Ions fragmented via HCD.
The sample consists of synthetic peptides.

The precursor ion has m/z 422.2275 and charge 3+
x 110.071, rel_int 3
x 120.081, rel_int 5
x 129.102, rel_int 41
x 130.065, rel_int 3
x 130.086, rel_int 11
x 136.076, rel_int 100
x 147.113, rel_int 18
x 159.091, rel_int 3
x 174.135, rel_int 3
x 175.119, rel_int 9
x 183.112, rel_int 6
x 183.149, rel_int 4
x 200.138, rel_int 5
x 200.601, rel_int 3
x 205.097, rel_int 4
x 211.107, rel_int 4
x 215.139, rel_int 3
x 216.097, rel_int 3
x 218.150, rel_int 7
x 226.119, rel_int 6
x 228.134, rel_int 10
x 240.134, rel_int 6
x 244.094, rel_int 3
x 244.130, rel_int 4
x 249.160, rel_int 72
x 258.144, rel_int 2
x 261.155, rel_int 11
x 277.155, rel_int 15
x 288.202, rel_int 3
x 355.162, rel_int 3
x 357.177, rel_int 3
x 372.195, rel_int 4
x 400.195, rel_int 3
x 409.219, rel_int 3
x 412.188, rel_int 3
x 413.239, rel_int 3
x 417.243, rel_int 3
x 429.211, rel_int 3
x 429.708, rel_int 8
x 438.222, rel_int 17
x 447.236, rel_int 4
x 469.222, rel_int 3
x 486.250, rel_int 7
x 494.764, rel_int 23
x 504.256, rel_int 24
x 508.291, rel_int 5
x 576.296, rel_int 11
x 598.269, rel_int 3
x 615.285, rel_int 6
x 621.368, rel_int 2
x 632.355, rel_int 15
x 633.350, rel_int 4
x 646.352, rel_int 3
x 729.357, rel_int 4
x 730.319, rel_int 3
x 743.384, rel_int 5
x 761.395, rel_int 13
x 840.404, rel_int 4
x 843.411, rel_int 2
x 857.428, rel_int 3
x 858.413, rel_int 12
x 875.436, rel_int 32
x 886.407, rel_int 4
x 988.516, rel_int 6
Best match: LYLNEKGWNK (0.99)
Mods: none | Chemical formula: C59H89N15O16 | Calculated mass: 1263.6612 Da | Mass error: -0.4 ppm | Share of listed intensity explained: 80% | Backbone bonds with an ion: 9 of 9 | Residues the ladder does not order: none
Annotated peaks:
mz,ion
129.102,y1-H2O+
130.086,y1-NH3+
136.076,immonium Y
147.113,y1+
159.091,immonium W
200.138,internal LN-CO
216.097,internal NE-CO
228.134,internal LN
240.134,internal EK-H2O
244.094,internal NE
244.130,y2-NH3+
249.160,a2+
258.144,internal EK
261.155,y2+
277.155,b2+
357.177,internal LNE
372.195,y6-H2O++
429.211,internal NEKG
429.708,y7-NH3++
438.222,y7++
447.236,y3+
486.250,y8-NH3++
494.764,y8++
504.256,y4+
576.296,y9++
632.355,y5+
743.384,y6-H2O+
761.395,y6+
857.428,y7-H2O+
858.413,y7-NH3+
875.436,y7+
988.516,y8+